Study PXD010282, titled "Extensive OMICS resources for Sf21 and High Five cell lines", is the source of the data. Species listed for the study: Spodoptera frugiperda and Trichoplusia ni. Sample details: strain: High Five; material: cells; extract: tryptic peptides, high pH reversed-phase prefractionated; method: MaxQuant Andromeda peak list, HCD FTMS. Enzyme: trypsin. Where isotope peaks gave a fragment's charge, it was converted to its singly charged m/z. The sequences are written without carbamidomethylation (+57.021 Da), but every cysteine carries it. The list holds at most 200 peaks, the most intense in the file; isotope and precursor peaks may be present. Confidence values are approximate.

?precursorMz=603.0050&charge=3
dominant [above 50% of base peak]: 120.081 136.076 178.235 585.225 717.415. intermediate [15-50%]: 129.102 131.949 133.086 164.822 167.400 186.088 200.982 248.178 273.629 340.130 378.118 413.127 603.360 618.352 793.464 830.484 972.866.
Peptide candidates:
- NASLLPAYFIVTEIQK, probability 90%
Chemical formula: C85H135N19O24 | Bond coverage: 4 of 15 | Neutral mass: 1805.993 Da | Residues whose order the peaks leave open: N1-A2, S3-F9, T12-K16
Annotation:
120.08 → immonium F
129.10 → y1-H2O
136.08 → immonium Y
186.09 → b2
618.35 → y5
717.42 → y6
830.48 → y7